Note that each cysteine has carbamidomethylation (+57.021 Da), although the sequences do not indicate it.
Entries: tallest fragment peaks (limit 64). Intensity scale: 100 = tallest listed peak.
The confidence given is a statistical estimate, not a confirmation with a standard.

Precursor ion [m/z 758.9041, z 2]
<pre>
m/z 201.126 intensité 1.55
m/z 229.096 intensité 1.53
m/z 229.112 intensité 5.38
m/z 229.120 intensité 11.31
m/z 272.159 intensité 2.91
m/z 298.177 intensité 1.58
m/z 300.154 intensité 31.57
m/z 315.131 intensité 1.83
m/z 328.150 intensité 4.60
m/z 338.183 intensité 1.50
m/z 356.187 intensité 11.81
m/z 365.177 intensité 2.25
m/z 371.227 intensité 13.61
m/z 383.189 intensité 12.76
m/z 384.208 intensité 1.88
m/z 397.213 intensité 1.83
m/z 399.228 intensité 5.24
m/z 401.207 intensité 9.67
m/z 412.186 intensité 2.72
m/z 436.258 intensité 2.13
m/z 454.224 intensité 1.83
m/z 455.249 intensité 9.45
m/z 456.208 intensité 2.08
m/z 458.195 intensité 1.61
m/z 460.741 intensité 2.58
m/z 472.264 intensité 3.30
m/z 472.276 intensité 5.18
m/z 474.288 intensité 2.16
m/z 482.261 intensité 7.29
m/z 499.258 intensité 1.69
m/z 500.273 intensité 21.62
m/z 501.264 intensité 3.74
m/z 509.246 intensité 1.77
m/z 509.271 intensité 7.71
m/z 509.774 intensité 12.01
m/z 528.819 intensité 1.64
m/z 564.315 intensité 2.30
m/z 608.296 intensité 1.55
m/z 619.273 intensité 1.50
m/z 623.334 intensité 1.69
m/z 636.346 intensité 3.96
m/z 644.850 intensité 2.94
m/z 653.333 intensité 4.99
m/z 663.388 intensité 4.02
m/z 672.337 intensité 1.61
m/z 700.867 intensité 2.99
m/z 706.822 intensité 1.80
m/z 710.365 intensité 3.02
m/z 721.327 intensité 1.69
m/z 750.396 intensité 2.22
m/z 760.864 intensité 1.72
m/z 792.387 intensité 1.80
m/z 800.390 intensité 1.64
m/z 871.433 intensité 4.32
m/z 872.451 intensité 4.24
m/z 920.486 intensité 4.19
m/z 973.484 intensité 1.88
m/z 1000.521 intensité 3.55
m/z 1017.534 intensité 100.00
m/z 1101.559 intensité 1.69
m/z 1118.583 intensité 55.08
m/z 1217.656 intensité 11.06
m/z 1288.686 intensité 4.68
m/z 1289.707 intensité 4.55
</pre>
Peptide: VEAVTPEQVQAFAK, probability 99%
Mods: none
Intensity explained: 73%
Protein match: Peptidase, M16 family (CCNA_03699, A0A0H3CC94)
Measured neutral mass: 1515.794 Da
Order not shown by the fragments: V1-E2, E7-Q8, A11-K14
Interpreted peaks: 201.13 = a2, 229.12 = b2, 272.16 = a3, 298.18 = int(VTP), 300.15 = b3, 328.15 = int(TPE), 371.23 = a4, 399.23 = b4, 401.21 = int(EAVT), 436.26 = y4, 456.21 = int(TPEQ), 460.74 = y8++, 472.28 = a5, 482.26 = b5-H2O, 500.27 = b5, 509.27 = y9++, 564.32 = y5, 636.35 = y12-NH3++, 644.85 = y12++, 663.39 = y6, 700.87 = y13-NH3++, 750.40 = precursor-NH3++, 920.49 = y8, 1000.52 = y9-NH3, 1017.53 = y9, 1101.56 = y10-NH3, 1118.58 = y10, 1217.66 = y11, 1288.69 = y12

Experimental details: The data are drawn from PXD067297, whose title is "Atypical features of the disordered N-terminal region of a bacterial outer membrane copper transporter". The sample derives from Caulobacter vibrioides NA1000. Experimental condition: strain: NA1000; medium: PYE. Protease: trypsin. Measured on timsTOF Pro.